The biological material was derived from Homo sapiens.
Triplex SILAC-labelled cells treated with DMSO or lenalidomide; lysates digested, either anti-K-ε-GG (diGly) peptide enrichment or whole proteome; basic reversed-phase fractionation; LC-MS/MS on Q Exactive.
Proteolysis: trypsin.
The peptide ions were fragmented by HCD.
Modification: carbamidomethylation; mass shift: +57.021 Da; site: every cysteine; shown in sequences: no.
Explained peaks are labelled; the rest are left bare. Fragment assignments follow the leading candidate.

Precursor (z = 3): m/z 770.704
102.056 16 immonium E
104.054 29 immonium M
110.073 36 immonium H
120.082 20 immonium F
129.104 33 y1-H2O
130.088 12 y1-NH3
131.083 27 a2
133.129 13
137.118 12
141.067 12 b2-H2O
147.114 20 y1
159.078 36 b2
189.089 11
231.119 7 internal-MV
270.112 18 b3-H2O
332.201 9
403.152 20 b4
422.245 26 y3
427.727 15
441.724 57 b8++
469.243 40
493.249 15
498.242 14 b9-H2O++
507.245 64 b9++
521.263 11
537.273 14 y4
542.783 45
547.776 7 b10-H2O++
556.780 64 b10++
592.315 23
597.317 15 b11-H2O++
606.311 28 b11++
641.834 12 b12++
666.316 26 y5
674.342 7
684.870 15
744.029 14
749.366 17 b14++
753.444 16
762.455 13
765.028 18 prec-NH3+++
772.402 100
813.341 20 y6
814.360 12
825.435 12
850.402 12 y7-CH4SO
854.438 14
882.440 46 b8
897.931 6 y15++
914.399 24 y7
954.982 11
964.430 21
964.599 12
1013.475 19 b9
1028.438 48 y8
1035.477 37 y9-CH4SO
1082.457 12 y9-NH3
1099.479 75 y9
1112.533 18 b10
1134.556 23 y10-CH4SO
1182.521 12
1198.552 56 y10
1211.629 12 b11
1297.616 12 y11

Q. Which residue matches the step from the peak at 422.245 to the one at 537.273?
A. With a residue mass of 115.027, aspartate (D) matches the gap of 115.028.

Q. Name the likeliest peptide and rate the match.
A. ASEDLKTHMVVANTM[+15.9949]EDFQK
Match confidence: 99%